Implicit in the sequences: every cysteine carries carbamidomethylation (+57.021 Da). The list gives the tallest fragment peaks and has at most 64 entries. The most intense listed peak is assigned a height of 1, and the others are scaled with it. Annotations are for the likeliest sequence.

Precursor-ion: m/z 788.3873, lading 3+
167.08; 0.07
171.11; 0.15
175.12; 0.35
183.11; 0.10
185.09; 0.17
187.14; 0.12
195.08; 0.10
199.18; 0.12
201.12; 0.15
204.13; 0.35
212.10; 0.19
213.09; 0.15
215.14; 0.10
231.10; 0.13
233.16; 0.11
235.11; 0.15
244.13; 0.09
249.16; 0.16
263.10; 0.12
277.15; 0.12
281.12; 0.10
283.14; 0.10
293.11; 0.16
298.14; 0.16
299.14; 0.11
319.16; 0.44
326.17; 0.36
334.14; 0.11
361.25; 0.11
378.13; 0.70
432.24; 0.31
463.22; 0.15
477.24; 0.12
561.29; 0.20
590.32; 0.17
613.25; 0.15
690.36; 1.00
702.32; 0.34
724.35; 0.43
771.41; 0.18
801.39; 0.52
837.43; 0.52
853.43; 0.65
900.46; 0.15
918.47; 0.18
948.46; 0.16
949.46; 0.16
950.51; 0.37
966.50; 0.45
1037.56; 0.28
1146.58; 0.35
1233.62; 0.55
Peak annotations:
y6 690.36
y7 853.43
b7 801.39
y8 966.50
y1 175.12
b6 702.32
y8-NH3 949.46
b8 948.46
Assignment: DRDIAMVFQSYALYPTMSVR (90%)
Calculated mass: 2362.1450 Da | Error: -2.1 ppm | Backbone bonds with an ion: 7 of 19 | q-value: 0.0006 | Protein match: Probable ATP-binding component of ABC transporter (PA3187, Q9HZ51) | Residues the ladder does not order: D1-M6, Q9-A12, P15-V19
Probably co-isolated: FDDIYPNSANEFIIYEIDGK/3 at m/z 788.37, with y2 204.13, b2 263.10, y3 319.16, b3 378.13, y4 432.24, y5 561.29, y6 724.35, y7 837.43

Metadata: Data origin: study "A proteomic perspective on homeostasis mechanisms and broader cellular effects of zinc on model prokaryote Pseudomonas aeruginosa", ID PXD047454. In terms of species, the sample is from Pseudomonas aeruginosa PAO1. Peptides were generated by digestion with trypsin. Note that the instrument was Q Exactive.